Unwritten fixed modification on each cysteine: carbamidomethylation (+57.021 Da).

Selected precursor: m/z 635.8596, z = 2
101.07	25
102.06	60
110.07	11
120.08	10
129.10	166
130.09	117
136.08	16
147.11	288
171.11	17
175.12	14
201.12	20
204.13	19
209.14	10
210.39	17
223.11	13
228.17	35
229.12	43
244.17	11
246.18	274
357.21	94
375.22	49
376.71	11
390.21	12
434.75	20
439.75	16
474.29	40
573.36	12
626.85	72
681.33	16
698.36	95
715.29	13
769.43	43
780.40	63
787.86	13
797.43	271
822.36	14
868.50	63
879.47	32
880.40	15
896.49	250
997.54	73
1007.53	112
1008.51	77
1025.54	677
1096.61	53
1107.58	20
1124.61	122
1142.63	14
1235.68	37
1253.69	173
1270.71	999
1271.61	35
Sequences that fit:
#1 QGIRNEVVEVK [confident, 99%]
PTMs: none
Calculated mass: 1269.7041 Da
Cleavages seen: 5 of 10
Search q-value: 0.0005
Protein match: DUF432 domain-containing protein (NCAV_1319, A0A2K5AS74)
Protein positions: 212-222
Fragment matches: 147.11 is y(1), 246.18 is y(2), 375.22 is y(3), 474.29 is y(4), 573.36 is y(5), 698.36 is b(6), 797.43 is b(7), 896.49 is b(8), 1025.54 is b(9), 1124.61 is b(10), 129.10 is y(1)-H2O, 130.09 is y(1)-NH3, 228.17 is y(2)-H2O, 357.21 is y(3)-H2O, 681.33 is b(6)-NH3, 780.40 is b(7)-NH3, 390.21 is b(7)-H2O²⁺, 879.47 is b(8)-NH3, 439.75 is b(8)-H2O²⁺, 1007.53 is b(9)-H2O, 1008.51 is b(9)-NH3, 1107.58 is b(10)-NH3, 101.07 is a(1), 769.43 is a(7), 868.50 is a(8), 997.54 is a(9), 1096.61 is a(10), 626.85 is precursor-H2O²⁺, 1270.71 is precursor, 171.11 is int. GI, 201.12 is int. EV-CO, 229.12 is int. EV, 102.06 is imm E

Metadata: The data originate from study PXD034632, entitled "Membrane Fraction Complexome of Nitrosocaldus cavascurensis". Species: Candidatus Nitrosocaldus cavascurensis. Recorded for this sample: material: cell membrane fraction; medium: freshwater medium with 1 mM ammonium chloride and 1 mM pyruvate; setting: bioreactor batch culture at 68 °C, pH 7.0; extract: n-dodecyl-beta-D-maltoside solubilized membrane proteins, blue-native PAGE gel bands. The proteins were cleaved with trypsin. Instrument = Q Exactive HF. Fragment peaks have been charge-reduced to 1+ wherever their charge could be determined.